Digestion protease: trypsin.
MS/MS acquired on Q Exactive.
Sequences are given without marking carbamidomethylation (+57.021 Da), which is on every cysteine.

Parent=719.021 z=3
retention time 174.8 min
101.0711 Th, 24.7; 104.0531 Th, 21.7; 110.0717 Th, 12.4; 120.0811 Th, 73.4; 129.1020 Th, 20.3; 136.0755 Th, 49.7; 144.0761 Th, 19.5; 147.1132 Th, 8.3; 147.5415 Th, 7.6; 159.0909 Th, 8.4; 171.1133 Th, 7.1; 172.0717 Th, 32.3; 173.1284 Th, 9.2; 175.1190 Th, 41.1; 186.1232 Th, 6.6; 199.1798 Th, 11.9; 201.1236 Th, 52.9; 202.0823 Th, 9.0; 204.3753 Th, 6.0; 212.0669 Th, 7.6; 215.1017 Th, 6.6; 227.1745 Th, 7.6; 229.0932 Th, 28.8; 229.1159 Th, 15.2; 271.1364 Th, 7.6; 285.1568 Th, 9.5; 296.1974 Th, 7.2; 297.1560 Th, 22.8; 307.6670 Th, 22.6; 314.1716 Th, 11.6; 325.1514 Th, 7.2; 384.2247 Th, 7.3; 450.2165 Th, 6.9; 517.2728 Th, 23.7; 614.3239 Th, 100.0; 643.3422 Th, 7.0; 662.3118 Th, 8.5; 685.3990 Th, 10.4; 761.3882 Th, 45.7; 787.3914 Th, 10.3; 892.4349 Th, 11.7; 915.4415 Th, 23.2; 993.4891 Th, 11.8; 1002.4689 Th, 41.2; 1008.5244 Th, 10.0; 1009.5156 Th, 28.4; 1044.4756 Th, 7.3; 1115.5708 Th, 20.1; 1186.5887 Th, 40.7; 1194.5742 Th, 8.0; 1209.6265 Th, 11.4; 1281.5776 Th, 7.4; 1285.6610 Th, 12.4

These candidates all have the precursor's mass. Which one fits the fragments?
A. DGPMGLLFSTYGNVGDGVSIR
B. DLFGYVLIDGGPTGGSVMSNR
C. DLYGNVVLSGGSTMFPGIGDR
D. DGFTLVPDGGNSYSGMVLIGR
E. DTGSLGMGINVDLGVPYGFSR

Best fit: C

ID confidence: very high, 99%
Ions assigned:
  175.1190 y1
  517.2728 y5
  614.3239 y6
  307.6670 y6++
  892.4349 y8
  993.4891 y9
  1194.5742 y12
  1281.5776 y13
  229.1159 b2
  662.3118 b6
  761.3882 b7
  201.1236 a2
  144.0761 int(GN-CO)
  171.1133 int(GI)
  172.0717 int(GN)
  202.0823 int(SGG)
  104.0531 immonium M
  120.0811 immonium F
  136.0755 immonium Y